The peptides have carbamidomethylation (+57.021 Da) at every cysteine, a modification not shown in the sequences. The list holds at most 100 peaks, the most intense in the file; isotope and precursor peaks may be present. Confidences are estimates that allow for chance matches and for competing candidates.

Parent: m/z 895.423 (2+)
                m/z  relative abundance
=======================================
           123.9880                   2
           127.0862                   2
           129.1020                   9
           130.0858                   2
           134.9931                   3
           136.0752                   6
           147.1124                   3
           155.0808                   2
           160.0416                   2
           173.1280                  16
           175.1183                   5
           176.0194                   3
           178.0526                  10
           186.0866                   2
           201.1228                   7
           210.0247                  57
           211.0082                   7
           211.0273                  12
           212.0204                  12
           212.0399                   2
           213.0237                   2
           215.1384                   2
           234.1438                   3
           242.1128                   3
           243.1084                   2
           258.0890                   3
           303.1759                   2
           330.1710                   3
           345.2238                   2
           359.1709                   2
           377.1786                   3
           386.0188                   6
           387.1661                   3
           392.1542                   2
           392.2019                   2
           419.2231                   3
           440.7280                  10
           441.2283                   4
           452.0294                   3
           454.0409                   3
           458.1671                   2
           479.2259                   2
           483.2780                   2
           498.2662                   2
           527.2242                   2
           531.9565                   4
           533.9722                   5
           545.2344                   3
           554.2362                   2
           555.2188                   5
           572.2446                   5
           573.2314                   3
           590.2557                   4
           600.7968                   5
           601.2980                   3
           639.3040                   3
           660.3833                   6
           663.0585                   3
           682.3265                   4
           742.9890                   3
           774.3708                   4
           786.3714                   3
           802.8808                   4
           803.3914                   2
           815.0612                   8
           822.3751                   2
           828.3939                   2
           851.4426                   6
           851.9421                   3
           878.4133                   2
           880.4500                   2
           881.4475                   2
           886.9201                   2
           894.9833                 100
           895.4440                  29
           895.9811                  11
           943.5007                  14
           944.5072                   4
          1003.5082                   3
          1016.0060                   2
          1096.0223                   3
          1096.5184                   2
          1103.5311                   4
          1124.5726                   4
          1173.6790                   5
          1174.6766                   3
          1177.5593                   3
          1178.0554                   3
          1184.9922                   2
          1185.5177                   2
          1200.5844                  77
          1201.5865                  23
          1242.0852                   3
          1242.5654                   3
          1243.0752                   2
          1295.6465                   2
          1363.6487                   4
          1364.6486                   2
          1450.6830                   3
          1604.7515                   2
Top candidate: GQGPSYPCPADMAIVAR
Assignment confidence: 99%
Modifications: only the fixed ones
Chemical formula: C76H120N22O24S2
Monoisotopic mass: 1788.8287 Da
Share of listed intensity explained: 30%
Bonds covered: 10 of 16
Order not shown by the fragments: G1-Q2, P9-D11, M12-I14, V15-A16
Interpreted peaks: 1200.5844 y11; 1201.5865 y11 isotope; 943.5007 y9; 660.3833 y6; 136.0752 immonium Y; 572.2446 b6-H2O; 175.1183 y1; 600.7968 y11²⁺; 1103.5311 y10; 1363.6487 y12; 802.8808 y15²⁺; 682.3265 y12²⁺; 774.3708 y14²⁺; 944.5072 y9 isotope; 590.2557 b6; 242.1128 GPS internal; 1450.6830 y13; 573.2314 b6-NH3; 601.2980 y11²⁺ isotope; 803.3914 y15²⁺ isotope; 186.0866 b2; 1604.7515 y15; 1364.6486 y12 isotope; 243.1084 b3; 345.2238 y3

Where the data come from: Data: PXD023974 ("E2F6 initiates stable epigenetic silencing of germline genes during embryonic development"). Species sampled: Mus musculus. Experimental condition: strain: E14TG2a embryonic stem cells; material: nuclear extract; genotype: 3xHA-E2F6 expressing; treatment: anti-HA immunoprecipitation. Instrument used: Q Exactive Plus.